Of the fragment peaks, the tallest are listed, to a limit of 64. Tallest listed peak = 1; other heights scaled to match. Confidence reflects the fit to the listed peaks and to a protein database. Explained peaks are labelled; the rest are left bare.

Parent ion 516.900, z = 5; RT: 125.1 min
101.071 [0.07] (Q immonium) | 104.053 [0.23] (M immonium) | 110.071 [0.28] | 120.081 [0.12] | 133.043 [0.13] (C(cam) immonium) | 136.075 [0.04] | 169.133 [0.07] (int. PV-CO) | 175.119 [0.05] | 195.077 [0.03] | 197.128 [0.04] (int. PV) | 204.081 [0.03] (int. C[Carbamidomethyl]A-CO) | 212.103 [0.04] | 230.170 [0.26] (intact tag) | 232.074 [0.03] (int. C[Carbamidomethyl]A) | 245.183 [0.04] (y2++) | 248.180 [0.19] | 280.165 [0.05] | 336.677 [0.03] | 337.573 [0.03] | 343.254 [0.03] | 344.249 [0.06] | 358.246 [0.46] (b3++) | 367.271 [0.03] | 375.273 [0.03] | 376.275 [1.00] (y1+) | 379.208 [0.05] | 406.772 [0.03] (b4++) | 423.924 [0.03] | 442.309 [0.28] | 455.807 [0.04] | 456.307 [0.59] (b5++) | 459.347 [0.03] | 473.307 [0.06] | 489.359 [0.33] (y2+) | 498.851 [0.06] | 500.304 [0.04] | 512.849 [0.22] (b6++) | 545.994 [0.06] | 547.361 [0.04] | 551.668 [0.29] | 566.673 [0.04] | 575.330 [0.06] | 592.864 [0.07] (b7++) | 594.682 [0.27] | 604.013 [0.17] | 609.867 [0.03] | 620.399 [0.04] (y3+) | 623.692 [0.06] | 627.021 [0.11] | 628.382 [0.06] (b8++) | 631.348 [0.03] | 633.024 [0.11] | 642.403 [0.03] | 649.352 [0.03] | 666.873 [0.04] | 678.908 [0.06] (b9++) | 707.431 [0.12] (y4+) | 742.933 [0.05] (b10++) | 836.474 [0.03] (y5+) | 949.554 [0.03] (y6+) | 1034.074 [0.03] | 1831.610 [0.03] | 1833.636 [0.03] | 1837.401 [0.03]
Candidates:
#1 [TMT6plex]-AGK[TMT6plex]PVIC[Carbamidomethyl]ATQM[Oxidation]LESMIK[TMT6plex], 90%
Matched intensity: 56% | Cleavages seen: 14 of 16 | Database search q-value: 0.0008 | Species: Mus musculus | Neutral mass: 2579.464 Da

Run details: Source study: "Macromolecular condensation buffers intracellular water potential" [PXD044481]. Species of origin: Mus musculus. Lysis in urea, Lys-C/trypsin digestion, TMT10plex labelling, pooled, basic pH reverse-phase fractionation into 18 fractions, nanoLC-MS/MS on Q Exactive Plus, data-dependent acquisition. The digesting enzyme was trypsin. Fragmentation was carried out by HCD.